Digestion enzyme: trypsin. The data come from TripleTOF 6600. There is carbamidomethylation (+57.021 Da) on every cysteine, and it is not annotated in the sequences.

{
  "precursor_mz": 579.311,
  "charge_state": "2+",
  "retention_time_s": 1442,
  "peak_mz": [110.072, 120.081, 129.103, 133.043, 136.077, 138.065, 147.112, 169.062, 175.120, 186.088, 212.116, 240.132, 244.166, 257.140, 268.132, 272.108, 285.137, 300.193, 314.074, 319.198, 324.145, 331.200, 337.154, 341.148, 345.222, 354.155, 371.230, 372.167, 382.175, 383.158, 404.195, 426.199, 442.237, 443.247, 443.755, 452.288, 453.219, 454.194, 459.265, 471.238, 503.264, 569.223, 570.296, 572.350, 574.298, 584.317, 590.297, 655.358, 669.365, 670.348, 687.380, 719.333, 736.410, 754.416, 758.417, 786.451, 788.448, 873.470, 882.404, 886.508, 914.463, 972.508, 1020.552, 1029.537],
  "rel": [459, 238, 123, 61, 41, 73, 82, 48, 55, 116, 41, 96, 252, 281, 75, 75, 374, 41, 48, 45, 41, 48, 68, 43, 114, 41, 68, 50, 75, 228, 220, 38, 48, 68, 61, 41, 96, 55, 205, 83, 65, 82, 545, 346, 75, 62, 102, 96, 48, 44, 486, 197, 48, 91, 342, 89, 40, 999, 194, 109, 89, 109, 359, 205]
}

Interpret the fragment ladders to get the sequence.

The precursor is at m/z 579.311, its charge is 2+, and its neutral mass is 1156.607 Da.

From a start of water plus a proton (19.018), the y ions read from the C-terminal end:
y1 147.112: +128.094 = K
y2 244.166: +97.054 = P
y3 404.195: +160.029 = C(+57.02)
y4 503.264: +99.069 = V
y5 574.298: +71.034 = A
y6 687.380: +113.082 = L/I
y7 786.451: +99.071 = V
y8 873.470: +87.019 = S
y9 1020.552: +147.082 = F
Spacing between the final y ion and MH+: 137.06 = H

From the N-terminus, the b series, with one proton (1.007) as its origin:
b2 285.137: +284.130 = possibly F + H (order not shown)
b3 372.167: +87.030 = S
b4 471.238: +99.071 = V
b5 584.317: +113.079 = L/I
b6 655.358: +71.041 = A
b7 754.416: +99.058 = V
b8 914.463: +160.047 = C(+57.02)
Difference between MH+ less water and the last b ion: 225.14 = possibly K + P (order not shown)

It matches HFSVIAVCPK, which is 1156.606 Da by calculation. The mass differences alone cannot distinguish L from I.

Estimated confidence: 0.99
Peaks accounted for:
mz,ion
873.470,y8
570.296,parent-H2O++
687.380,y6
110.072,imm(H)
285.137,b2
1020.552,y9
257.140,a2
244.166,y2
120.081,imm(F)
404.195,y3
129.103,y1-H2O
453.219,b4-H2O
655.358,b6
754.416,b7
786.451,y7
914.463,b8
471.238,b4
147.112,y1
574.298,y5
371.230,int SVIA
503.264,y4
584.317,b5
133.043,imm(C(cam))
372.167,b3
736.410,b7-H2O
670.348,y6-NH3
300.193,int SVI
354.155,b3-H2O